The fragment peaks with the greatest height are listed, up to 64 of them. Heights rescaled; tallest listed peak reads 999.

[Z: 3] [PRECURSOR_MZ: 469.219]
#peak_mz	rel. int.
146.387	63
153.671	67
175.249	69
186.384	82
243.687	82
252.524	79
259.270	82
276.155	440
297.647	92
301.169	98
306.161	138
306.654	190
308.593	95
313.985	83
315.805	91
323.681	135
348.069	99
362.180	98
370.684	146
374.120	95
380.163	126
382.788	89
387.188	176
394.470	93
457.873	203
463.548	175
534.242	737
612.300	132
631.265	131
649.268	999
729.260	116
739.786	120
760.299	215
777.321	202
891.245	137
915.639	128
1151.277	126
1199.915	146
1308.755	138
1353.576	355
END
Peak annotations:
m/z 276.155: y(2)
m/z 534.242: y(4)
m/z 649.268: y(5)
m/z 777.321: y(6)
m/z 387.188: y(3)-H2O
m/z 631.265: y(5)-H2O
m/z 760.299: y(6)-NH3
m/z 380.163: y(6)-H2O++
m/z 612.300: b(6)-NH3
m/z 306.161: b(6)-H2O++
m/z 306.654: b(6)-NH3++
m/z 370.684: b(7)-NH3++
m/z 463.548: prec-NH3+++
m/z 374.120: internal DEE
Possible peptides:
- KKADGEQDEEEK 90%
Monoisotopic mass: 1404.6369 Da
Matched intensity: 57%
Bonds covered: 4 of 11
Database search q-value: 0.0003
Protein's organism: Mus musculus
Residues whose order the peaks leave open: K1-E6, E11-K12

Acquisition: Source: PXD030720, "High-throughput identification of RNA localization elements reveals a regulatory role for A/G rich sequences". Source organism: Mus musculus. The sample: material: RNA pull-down eluate from differentiated neuronal cell lysate; extract: desthiobiotinylated RNA affinity purification. Proteolysis: trypsin. Spectra from Q Exactive HF. Multiply charged fragments may be listed at their singly charged m/z, since the data were charge-deconvoluted.